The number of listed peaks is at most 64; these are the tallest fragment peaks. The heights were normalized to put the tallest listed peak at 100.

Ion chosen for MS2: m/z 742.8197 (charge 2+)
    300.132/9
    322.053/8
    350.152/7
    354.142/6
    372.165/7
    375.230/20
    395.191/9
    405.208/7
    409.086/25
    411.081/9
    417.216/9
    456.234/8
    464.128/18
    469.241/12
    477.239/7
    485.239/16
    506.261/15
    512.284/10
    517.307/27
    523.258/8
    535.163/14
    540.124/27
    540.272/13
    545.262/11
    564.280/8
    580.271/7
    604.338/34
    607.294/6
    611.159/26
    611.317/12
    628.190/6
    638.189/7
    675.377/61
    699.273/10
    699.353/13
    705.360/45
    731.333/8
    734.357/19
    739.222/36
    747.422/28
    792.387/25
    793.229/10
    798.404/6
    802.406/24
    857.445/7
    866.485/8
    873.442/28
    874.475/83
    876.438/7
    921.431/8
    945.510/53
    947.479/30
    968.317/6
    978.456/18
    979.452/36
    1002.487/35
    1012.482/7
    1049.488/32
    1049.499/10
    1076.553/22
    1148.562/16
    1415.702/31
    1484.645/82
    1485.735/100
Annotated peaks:
* 375.230 = y3
* 517.307 = y5
* 604.338 = y6
* 675.377 = y7
* 874.475 = y9
* 945.510 = y10
* 1076.553 = y11
* 409.086 = b3
* 540.124 = b4
* 611.159 = b5
* 739.222 = b6
* 968.317 = b9
* 857.445 = y9-17
* 793.229 = b7-17
Best match: C(cys)GEMAQAASAAVTR, probable
Modifications: cysteinylation on C1
Precursor error: +2.1 ppm
Explained intensity: 33%
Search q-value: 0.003
Taxon: Homo sapiens
Neutral mass: 1483.625 Da

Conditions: Source species: Homo sapiens. Digestion enzyme: trypsin. The measurements were made on timsTOF Pro. The software merged each recognised isotope cluster into one peak at charge 1.